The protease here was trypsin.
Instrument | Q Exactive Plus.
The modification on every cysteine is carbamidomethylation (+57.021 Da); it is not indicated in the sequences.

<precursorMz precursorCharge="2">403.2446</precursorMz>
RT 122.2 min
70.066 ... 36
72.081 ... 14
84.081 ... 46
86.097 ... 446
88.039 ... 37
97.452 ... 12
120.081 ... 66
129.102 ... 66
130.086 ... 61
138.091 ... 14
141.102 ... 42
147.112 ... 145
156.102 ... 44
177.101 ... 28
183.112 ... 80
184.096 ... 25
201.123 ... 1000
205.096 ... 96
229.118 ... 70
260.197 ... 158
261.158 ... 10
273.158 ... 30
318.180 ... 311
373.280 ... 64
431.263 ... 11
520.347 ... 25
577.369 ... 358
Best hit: DLGFLLK [very strong]
Formula: C39H64N8O10 | Theoretical neutral mass: 804.4745 Da | Mass error: +0.1 ppm | Matched intensity: 91% | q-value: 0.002 | From protein: Merozoite surface protein 9, putative (PBANKA_1443300, A0A509B0Y3) | Position in protein: 79-85 | Taxon: Plasmodium berghei | Observed mass: 804.475 Da | Order not fixed by the main ion series: D1-L2
Assignments:
70.066 ... 36 ?
72.081 ... 14 ?
84.081 ... 46 imm(K-17)
86.097 ... 446 imm(L/I)
88.039 ... 37 a1
97.452 ... 12 ?
120.081 ... 66 imm(F)
129.102 ... 66 y1-18
130.086 ... 61 y1-17
138.091 ... 14 ?
141.102 ... 42 ?
147.112 ... 145 y1
156.102 ... 44 ?
177.101 ... 28 internal-GF-28
183.112 ... 80 ?
184.096 ... 25 ?
201.123 ... 1000 a2
205.096 ... 96 internal-GF
229.118 ... 70 b2
260.197 ... 158 y2
261.158 ... 10 internal-FL
273.158 ... 30 ?
318.180 ... 311 internal-LGF
373.280 ... 64 y3
431.263 ... 11 internal-LGFL
520.347 ... 25 y4
577.369 ... 358 y5